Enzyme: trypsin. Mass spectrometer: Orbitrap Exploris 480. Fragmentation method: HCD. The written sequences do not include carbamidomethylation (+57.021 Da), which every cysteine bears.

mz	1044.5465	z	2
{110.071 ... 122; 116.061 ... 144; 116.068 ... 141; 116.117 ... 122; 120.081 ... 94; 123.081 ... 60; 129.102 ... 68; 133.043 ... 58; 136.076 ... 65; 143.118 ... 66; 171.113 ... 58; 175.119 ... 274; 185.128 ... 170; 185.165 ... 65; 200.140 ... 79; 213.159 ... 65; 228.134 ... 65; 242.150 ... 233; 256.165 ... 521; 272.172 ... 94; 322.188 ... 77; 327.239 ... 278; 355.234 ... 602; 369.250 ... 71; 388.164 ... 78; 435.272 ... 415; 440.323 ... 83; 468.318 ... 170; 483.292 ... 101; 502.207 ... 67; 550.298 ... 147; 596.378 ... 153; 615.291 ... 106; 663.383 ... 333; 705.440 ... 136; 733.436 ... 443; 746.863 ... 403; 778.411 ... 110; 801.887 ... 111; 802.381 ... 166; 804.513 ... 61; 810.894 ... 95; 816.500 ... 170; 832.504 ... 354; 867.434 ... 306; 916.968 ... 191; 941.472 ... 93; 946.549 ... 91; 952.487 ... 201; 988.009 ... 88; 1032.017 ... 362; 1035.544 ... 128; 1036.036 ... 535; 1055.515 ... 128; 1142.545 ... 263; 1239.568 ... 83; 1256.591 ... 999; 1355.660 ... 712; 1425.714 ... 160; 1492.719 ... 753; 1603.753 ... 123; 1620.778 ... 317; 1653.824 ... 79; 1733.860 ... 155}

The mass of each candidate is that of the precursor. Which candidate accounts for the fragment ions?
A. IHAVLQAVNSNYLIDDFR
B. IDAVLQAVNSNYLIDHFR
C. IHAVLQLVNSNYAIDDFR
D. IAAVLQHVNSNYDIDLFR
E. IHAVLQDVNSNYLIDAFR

IAAVLQHVNSNYDIDLFR, listed as D. Matches among the b and y ions: 12 for A, 3 for B, 3 for C, 30 for D and 3 for E.

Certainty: 0.99
Annotated peaks: y1+ +R at 175.12, y2+ +F at 322.19, y3+ +L at 435.27, y4+ +D at 550.30, y5+ +I at 663.38, y6+ +D at 778.41, y7+ +Y at 941.47, y8+ +N at 1055.52, y9+ +S at 1142.55, y10+ +N at 1256.59, y11+ +V at 1355.66, y12+ +H at 1492.72, y12++ at 746.86, y13+ +Q at 1620.78, y13++ at 810.89, y14+ +L at 1733.86, y14++ at 867.43, y15++ +V at 916.97, y16++ +A at 952.49, y17++ +A at 988.01, b2+ +IA at 185.13, b3+ +A at 256.17, b4+ +V at 355.23, b5+ +L at 468.32, b6+ +Q at 596.38, b7+ +H at 733.44, b8+ +V at 832.50, b9+ +N at 946.55, b13+ at 1425.71, b15+ +ID at 1653.82, y10-NH3+ at 1239.57, y13-NH3+ at 1603.75, y13-H2O++ at 801.89, y13-NH3++ at 802.38, a4+ at 327.24, a5+ at 440.32, a7+ at 705.44, a8+ at 804.51, parent-H2O++ at 1035.54, parent-NH3++ at 1036.04, internal AV-CO at 143.12, internal AV at 171.11, internal VL-CO at 185.17, internal VL at 213.16, internal LQ at 242.15, immonium H at 110.07, immonium F at 120.08, immonium Y at 136.08